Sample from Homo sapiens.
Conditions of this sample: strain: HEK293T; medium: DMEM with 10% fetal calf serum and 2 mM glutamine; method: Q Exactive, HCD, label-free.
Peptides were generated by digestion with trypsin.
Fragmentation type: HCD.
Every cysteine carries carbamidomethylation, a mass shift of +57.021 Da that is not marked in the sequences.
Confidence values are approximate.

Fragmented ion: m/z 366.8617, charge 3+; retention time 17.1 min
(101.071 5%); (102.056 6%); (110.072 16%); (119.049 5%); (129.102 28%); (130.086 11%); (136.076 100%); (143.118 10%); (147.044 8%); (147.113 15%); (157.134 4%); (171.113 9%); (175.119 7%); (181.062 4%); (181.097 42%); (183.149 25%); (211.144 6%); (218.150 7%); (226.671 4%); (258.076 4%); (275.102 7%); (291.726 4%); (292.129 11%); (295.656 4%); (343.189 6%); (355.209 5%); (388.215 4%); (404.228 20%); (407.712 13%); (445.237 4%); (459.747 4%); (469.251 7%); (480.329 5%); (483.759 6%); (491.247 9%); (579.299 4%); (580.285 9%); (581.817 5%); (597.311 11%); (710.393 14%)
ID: YQPLQNHAK
Assignment confidence: secure
Calculated mass: 1097.5618 Da
Bond coverage: 7 of 8
Source protein: LINE-1 retrotransposable element ORF1 protein (L1RE1, Q9UN81)
Organism: Homo sapiens
Observed mass: 1097.563 Da
Order not fixed by the main ion series: Y1-Q2
Peak assignments: y1 (147.113), y2 (218.150), y3 (355.209), y4 (469.251), y5 (597.311), y6 (710.393), y7(2+) (404.228), b2 (292.129), y1-H2O (129.102), y1-NH3 (130.086), y5-NH3 (580.285), y8-NH3(2+) (459.747), b2-NH3 (275.102), internal-PL-CO (183.149), internal-PL (211.144), immonium Q (101.071), immonium H (110.072), immonium Y (136.076)